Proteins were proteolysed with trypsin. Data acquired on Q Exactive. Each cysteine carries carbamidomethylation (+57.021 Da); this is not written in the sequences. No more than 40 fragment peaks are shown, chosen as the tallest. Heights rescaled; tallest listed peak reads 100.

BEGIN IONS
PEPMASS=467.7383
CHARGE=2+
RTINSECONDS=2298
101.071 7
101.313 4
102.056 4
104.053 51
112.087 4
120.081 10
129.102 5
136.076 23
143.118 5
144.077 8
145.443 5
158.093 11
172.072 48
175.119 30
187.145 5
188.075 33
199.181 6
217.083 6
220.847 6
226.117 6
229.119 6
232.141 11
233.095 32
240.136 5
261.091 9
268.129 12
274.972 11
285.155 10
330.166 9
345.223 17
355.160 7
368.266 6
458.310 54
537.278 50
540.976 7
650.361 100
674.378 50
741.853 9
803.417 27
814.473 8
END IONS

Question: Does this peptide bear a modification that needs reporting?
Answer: No, nothing to report.

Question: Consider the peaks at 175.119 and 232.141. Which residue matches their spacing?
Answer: That is a gap of 57.022, so it matches glycine (G) (residue mass 57.021).

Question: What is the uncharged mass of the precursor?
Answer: In daltons, 933.462, from (m/z − 1.00728) × 2.

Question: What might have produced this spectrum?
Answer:
* METDLIGR (very strong, 99%)

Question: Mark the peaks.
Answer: 175.119: y1; 232.141: y2; 345.223: y3; 458.310: y4; 674.378: y6; 261.091: b2; 158.093: y1-NH3; 233.095: a2; 217.083: internal-TD; 229.119: internal-DL; 330.166: internal-TDL; 102.056: imm E; 104.053: imm M; 112.087: imm R-NH3

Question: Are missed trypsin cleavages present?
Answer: No, none.